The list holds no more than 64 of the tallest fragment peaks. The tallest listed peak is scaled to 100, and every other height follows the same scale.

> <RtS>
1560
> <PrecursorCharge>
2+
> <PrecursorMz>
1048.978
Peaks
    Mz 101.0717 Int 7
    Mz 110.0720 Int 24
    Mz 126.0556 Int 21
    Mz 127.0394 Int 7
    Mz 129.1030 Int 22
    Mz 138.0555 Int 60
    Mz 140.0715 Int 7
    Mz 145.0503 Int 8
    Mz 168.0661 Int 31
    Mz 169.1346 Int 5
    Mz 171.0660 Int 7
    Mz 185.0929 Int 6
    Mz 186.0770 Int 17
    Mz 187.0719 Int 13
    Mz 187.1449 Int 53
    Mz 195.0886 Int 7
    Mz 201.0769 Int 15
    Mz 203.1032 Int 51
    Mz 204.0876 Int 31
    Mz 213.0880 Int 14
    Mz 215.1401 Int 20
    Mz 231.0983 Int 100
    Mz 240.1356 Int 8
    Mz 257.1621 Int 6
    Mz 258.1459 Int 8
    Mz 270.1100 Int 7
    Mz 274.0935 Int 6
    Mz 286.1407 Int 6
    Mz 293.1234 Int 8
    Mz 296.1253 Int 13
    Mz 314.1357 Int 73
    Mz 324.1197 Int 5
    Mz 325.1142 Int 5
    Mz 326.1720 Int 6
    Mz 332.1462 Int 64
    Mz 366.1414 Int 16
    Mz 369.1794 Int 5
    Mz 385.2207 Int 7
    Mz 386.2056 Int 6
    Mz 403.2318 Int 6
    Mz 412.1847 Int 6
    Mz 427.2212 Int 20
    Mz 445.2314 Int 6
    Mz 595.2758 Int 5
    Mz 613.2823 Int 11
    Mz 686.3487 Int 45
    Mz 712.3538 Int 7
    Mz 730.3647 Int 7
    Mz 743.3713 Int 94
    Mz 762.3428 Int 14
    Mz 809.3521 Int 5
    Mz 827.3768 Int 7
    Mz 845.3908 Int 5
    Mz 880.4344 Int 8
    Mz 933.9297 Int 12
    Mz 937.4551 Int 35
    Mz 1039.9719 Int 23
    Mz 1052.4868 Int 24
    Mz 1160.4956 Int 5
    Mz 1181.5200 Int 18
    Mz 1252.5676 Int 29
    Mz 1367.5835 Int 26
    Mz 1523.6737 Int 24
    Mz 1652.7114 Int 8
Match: TETIEGVDAEDGHGPGEQQK (0.99)
Modified residues: none; Share of listed intensity explained: 75%; Source protein: Complement factor B (CFB, P00751); Protein positions: 239-258; Observed mass: 2095.941 Da; Order taken from the database: T1-E2, G6-V7, P15-E17, Q18-K20
Ions assigned:
| m/z | ion |
|---|---|
| 101.0717 | Q immonium |
| 110.0720 | H immonium |
| 129.1030 | y1-H2O |
| 187.0719 | int. EG |
| 187.1449 | int. TI-CO |
| 195.0886 | int. GH |
| 203.1032 | a2 |
| 213.0880 | b2-H2O |
| 215.1401 | int. TI |
| 231.0983 | b2 |
| 257.1621 | y2-H2O |
| 258.1459 | y2-NH3 |
| 286.1407 | int. EGV |
| 314.1357 | b3-H2O |
| 332.1462 | b3 |
| 385.2207 | y3-H2O |
| 386.2056 | y3-NH3 |
| 403.2318 | y3 |
| 412.1847 | int. PGEQ |
| 427.2212 | b4-H2O |
| 445.2314 | b4 |
| 613.2823 | b6-H2O |
| 686.3487 | y6 |
| 712.3538 | b7-H2O |
| 730.3647 | b7 |
| 743.3713 | y7 |
| 762.3428 | y15 2+ |
| 827.3768 | b8-H2O |
| 845.3908 | b8 |
| 880.4344 | y8 |
| 933.9297 | y18 2+ |
| 937.4551 | y9 |
| 1039.9719 | precursor-H2O 2+ |
| 1052.4868 | y10 |
| 1160.4956 | b11 |
| 1181.5200 | y11 |
| 1252.5676 | y12 |
| 1367.5835 | y13 |
| 1523.6737 | y15 |
| 1652.7114 | y16 |

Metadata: The sample is from Homo sapiens. The study characterizes chondroitin sulfate linkage and heavy-chain cross-linkage region glycopeptides of the inter-alpha-trypsin inhibitor complex (bikunin) from human plasma, urine and cerebrospinal fluid. Tryptic glycopeptides were enriched by strong anion exchange with stepwise NaCl elution, partially depolymerized with chondroitinase ABC, and analyzed by LC-MS/MS under varying HCD conditions, including sodium adduct analysis and beta elimination. Recorded for this sample: material: cerebrospinal fluid; extract: strong anion exchange eluate, 0.8 M NaCl, chondroitinase ABC; method: Q Exactive, HCD. The data were collected using HCD fragmentation.